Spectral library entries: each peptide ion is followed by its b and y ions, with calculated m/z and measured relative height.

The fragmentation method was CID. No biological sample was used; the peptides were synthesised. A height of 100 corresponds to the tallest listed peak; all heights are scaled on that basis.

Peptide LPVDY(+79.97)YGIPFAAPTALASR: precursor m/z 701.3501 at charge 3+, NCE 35
(211.144,2) b2
(259.158,1) y5²⁺
(262.151,7) y2
(333.188,5) y3
(358.208,18) y7²⁺
(393.727,8) y8²⁺
(425.239,6) b4
(429.246,7) y9²⁺
(446.272,9) y4
(502.780,4) y10²⁺
(517.309,6) y5
(551.306,90) y11²⁺
(607.848,5) y12²⁺
(618.357,12) y6
(636.359,16) y13²⁺
(668.269,7) b5
(715.410,81) y7
(717.891,5) y14²⁺
(786.447,24) y8
(831.332,4) b6
(839.405,6) y15²⁺
(857.484,16) y9
(888.354,6) b7
(896.919,1) y16²⁺
(946.453,9) y17²⁺
(994.979,10) y18²⁺
(1001.438,100) b8
(1004.552,3) y10
(1101.605,5) y11
(1245.559,2) b10
(1316.596,4) b11
(1387.633,6) b12

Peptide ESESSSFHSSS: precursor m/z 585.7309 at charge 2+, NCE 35
(193.082,6) y2
(217.082,32) b2
(433.157,17) b4
(477.694,37) y9²⁺
(489.694,5) b9²⁺
(520.189,13) b5
(521.210,3) y10²⁺
(533.210,18) b10²⁺
(564.241,60) y5
(607.221,12) b6
(651.273,58) y6
(738.305,82) y7
(954.380,100) y9
(978.380,9) b9

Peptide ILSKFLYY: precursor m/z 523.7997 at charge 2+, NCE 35
(182.081,29) y1
(227.175,31) b2
(295.189,2) b5²⁺
(314.207,5) b3
(345.145,17) y2
(367.200,2) y5²⁺
(410.716,9) y6²⁺
(433.263,13) b7²⁺
(442.302,3) b4
(458.229,2) y3
(467.258,3) y7²⁺
(589.371,2) b5
(605.297,2) y4
(702.455,17) b6
(733.392,5) y5
(820.424,100) y6
(865.518,44) b7
(933.508,7) y7

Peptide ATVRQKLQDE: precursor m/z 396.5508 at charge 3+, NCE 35
(148.060,4) y1
(173.092,7) b2
(263.087,6) y2
(342.711,3) b6²⁺
(380.695,3) y6²⁺
(391.146,100) y3
(458.746,4) y7²⁺
(463.283,5) b8²⁺
(504.230,2) y4
(508.280,55) y8²⁺
(520.796,38) b9²⁺
(558.804,8) y9²⁺

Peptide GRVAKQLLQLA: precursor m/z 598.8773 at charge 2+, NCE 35
(203.139,2) y2
(214.130,7) b2
(313.198,21) b3
(320.698,3) b6²⁺
(331.198,9) y3
(377.240,10) b7²⁺
(384.235,25) b4
(433.782,24) b8²⁺
(442.782,4) y8²⁺
(444.282,6) y4
(492.316,3) y9²⁺
(497.811,60) b9²⁺
(512.330,26) b5
(554.353,100) b10²⁺
(557.366,5) y5
(570.367,35) y10²⁺
(640.389,21) b6
(685.424,13) y6
(753.473,39) b7
(813.519,4) y7
(866.557,83) b8
(884.556,2) y8
(983.625,4) y9
(994.616,12) b9

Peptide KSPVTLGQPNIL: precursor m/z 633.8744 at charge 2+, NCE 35
(216.134,2) b2
(245.186,3) y2
(359.229,1) y3
(412.255,14) b4
(454.764,2) b9²⁺
(456.282,70) y4
(511.785,18) b10²⁺
(513.303,12) b5
(568.327,100) b11²⁺
(584.340,5) y5
(626.387,12) b6
(641.362,4) y6
(683.409,13) b7
(754.446,13) y7
(811.467,82) b8
(855.493,23) y8
(908.520,2) b9
(1022.563,15) b10
(1051.615,9) y10
(1135.647,2) b11

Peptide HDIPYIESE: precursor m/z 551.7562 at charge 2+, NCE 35
(235.092,39) y2
(253.093,4) b2
(364.135,27) y3
(366.177,18) b3
(370.192,3) b6²⁺
(434.714,20) b7²⁺
(463.230,4) b4
(477.219,29) y4
(478.230,36) b8²⁺
(626.293,20) b5
(640.282,3) y5
(737.335,23) y6
(739.377,60) b6
(850.419,2) y7
(868.420,100) b7
(955.452,27) b8